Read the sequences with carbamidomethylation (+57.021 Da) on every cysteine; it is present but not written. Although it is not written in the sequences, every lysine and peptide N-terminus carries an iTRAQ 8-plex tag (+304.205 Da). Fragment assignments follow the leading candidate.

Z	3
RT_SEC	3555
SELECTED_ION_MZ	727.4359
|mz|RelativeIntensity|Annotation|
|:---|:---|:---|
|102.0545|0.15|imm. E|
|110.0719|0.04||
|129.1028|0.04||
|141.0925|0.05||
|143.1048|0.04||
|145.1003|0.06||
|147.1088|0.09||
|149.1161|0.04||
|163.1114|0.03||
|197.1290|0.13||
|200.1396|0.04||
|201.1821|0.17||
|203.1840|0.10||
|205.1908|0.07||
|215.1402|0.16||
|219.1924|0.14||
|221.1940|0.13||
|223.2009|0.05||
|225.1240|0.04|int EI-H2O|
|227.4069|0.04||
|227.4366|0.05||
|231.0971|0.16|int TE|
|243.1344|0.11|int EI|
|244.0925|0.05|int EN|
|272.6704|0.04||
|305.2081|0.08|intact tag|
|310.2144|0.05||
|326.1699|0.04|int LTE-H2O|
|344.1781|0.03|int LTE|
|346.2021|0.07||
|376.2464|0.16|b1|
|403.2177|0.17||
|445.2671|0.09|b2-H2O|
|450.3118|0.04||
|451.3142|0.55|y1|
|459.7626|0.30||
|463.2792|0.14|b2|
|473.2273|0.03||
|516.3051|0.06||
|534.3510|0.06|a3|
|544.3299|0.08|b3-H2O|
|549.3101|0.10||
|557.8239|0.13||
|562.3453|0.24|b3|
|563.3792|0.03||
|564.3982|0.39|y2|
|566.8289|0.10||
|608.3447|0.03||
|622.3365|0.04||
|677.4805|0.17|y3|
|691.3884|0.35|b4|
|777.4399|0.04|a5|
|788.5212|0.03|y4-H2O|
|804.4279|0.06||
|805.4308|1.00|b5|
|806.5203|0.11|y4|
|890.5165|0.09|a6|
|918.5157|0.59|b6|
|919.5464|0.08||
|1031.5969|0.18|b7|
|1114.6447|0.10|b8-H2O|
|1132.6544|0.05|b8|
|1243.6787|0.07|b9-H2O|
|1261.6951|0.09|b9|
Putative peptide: ASVENLLTEIEILK (prob. 0.99)
Mods: only the fixed ones | Precursor error: -3.0 ppm | Matched intensity: 65% | Bonds covered: 13 of 13 | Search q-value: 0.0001 | Protein match: Serine/threonine-protein kinase ULK3 (ULK3, A0A452FTS1) | Location: 54-67 | Observed mass: 2179.286 Da

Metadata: The biological source of the sample is Capra hircus. Experimental condition: strain: Anhui white goat; material: ovary; itraq mix: prepubertal and pubertal ovaries. Enzyme used for proteolysis: trypsin. The mass spectrometer used for acquisition was Q Exactive HF.